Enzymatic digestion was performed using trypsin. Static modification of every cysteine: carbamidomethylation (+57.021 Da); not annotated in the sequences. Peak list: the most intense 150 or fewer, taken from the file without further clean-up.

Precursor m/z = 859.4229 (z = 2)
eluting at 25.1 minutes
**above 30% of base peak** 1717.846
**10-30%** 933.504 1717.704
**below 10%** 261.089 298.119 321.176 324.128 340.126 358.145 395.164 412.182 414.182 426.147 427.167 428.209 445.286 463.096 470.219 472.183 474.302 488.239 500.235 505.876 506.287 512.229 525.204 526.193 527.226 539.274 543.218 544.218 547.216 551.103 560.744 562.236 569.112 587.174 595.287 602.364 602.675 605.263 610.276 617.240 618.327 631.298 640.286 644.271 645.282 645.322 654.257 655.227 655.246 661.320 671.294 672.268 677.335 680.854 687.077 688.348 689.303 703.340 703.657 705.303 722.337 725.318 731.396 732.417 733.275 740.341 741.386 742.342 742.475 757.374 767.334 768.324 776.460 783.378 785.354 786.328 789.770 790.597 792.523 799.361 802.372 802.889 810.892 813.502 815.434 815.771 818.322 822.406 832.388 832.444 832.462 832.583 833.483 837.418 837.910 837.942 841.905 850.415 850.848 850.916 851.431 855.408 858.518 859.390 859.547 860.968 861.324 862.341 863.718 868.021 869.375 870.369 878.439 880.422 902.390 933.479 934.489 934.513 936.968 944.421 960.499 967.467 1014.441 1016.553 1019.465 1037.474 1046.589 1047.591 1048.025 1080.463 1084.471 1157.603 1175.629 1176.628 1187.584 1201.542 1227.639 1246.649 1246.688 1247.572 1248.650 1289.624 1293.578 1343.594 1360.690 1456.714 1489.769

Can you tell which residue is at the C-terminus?
That is arginine (R).

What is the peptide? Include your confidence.
PMENAELTTEQVLSR
Reliability: 0.99

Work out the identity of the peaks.
474.30 y4
602.36 y5 +Q
731.40 y6 +E
832.44 y7 +T
933.50 y8 +T
1046.59 y9 +L
1175.63 y10 +E
1246.65 y11 +A
1360.69 y12 +N
680.85 y12²⁺
1489.77 y13 +E
810.89 y14²⁺ +M
358.15 b3 +PME
472.18 b4 +N
543.22 b5 +A
672.27 b6 +E
785.35 b7 +L
1343.59 b12
1456.71 b13 +L
815.43 y7-NH3
1157.60 y10-H2O
802.37 y14-NH3²⁺
525.20 b5-H2O
526.19 b5-NH3
654.26 b6-H2O
655.25 b6-NH3
767.33 b7-H2O
768.32 b7-NH3
869.38 b8-NH3
644.27 a6
850.42 precursor-H2O²⁺
850.92 precursor-NH3²⁺
1717.85 precursor
544.22 b5 13C
934.51 y8 13C
1047.59 y9 13C
1176.63 y10 13C

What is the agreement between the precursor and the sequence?
Against the calculated m/z of 859.4249, the error is -2.3 ppm.

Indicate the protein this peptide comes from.
V-type proton ATPase subunit H (LOC104239628, A0A1U7XNY3, Nicotiana sylvestris), residues 2 to 16 (other genes whose proteins hold it: 1).

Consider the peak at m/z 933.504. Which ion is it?
For m/z 933.504, the assignment is y8: the last 8 residues (TTEQVLSR), charge 1+.